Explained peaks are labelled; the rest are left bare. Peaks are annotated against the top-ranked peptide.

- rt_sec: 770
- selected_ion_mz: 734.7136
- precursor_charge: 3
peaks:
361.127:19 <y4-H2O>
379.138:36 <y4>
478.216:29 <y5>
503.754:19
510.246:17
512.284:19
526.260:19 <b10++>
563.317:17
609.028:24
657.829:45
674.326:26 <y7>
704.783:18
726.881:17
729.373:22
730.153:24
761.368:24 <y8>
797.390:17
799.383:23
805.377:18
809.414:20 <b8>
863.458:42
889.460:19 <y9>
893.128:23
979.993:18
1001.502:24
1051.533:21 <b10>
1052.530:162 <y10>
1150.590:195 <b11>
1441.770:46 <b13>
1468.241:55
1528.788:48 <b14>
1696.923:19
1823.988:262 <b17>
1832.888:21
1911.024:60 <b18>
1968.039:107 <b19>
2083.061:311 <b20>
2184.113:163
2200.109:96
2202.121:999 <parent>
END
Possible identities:
- KAKTDHGAEIVYKSPVVSGDT	99%
PTMs: none
Molecular formula: C96H156N26O33
Calculated monoisotopic mass: 2201.1328 Da
Precursor mass error: -6.3 ppm
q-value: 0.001

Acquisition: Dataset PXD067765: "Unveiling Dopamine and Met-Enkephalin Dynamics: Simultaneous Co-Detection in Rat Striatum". Species sampled: Rattus norvegicus. Conditions of this sample: material: striatal slice releasate; extract: C18 microbead capture. The peptides went into the measurement without being digested by a protease. The measurements were made on timsTOF Pro 2.